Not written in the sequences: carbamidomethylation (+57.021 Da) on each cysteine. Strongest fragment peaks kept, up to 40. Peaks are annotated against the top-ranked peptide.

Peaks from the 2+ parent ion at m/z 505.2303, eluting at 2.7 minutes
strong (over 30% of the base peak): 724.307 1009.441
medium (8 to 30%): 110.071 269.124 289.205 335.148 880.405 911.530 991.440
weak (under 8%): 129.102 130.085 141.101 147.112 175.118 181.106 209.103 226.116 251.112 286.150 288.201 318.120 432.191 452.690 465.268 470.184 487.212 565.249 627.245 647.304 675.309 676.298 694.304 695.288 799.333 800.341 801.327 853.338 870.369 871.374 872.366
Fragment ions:
mz,ion
175.118,y1
269.124,b2-NH3
286.150,b2
318.120,y2-NH3
335.148,y2
432.191,y6-NH3++
675.309,b5
724.307,y5
880.405,y6
1009.441,parent
Proposed peptides:
  ERPYECR (confidence 0.99)
Modifications: only the fixed ones | Elemental formula: C41H64N14O14S | Intensity explained: 58% | Precursor neutral mass: 1008.446 Da | Residues the ladder does not order: P3-E5

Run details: Enzyme: trypsin. Measured on Orbitrap Fusion Lumos.